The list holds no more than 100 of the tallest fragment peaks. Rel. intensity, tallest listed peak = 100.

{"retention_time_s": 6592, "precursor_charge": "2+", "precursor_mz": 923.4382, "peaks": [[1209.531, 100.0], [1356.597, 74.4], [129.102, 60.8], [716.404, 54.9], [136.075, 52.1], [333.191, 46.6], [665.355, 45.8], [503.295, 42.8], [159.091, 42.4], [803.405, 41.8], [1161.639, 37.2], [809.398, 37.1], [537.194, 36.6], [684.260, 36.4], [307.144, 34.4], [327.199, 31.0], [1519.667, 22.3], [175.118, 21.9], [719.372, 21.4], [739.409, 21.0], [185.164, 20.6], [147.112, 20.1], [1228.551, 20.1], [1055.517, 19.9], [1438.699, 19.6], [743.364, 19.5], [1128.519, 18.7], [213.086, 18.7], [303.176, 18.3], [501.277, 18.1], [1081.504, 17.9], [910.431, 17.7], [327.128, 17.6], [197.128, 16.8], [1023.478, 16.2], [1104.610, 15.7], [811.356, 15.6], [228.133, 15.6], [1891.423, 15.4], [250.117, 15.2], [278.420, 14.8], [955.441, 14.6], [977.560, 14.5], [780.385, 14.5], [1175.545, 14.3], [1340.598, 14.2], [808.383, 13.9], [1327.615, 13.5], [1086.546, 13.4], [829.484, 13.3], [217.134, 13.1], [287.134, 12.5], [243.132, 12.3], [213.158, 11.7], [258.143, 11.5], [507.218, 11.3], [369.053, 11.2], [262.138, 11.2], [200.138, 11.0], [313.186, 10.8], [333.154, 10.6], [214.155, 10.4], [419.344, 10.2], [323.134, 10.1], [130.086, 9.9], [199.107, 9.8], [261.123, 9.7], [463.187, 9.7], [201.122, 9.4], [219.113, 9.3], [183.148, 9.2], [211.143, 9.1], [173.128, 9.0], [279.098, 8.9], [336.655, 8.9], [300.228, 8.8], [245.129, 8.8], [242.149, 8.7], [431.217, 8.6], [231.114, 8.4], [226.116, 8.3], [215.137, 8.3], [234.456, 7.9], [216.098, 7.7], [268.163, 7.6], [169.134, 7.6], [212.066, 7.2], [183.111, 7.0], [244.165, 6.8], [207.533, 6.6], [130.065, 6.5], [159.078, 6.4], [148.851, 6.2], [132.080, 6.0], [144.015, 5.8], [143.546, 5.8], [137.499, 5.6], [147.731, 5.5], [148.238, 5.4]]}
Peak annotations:
175.118	y(1)
665.355	y(5)
780.385	y(6)
1023.478	y(8)
1209.531	y(10)
1356.597	y(11)
1519.667	y(12)
213.158	b(2)
327.199	b(3)
287.134	y(2)-NH3
185.164	a(2)
136.075	immonium Y
Peptide call: LVNYFGENEDFTIER [0.99]
Mods: none
Molecular formula: C83H120N20O28
Monoisotopic mass: 1844.8581 Da
Backbone bonds with an ion: 8 of 14
Precursor neutral mass: 1844.862 Da

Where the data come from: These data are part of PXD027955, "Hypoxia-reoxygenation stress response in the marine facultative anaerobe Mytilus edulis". The sample comes from Mytilus edulis. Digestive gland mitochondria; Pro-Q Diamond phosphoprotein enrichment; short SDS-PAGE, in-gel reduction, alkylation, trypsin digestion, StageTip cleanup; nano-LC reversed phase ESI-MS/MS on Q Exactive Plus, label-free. Conditions of this sample: material: digestive gland mitochondria; extract: phosphoprotein enrichment; treatment: hypoxia-reoxygenation (10 min anoxia, 15 min reoxygenation). The digest was prepared with trypsin.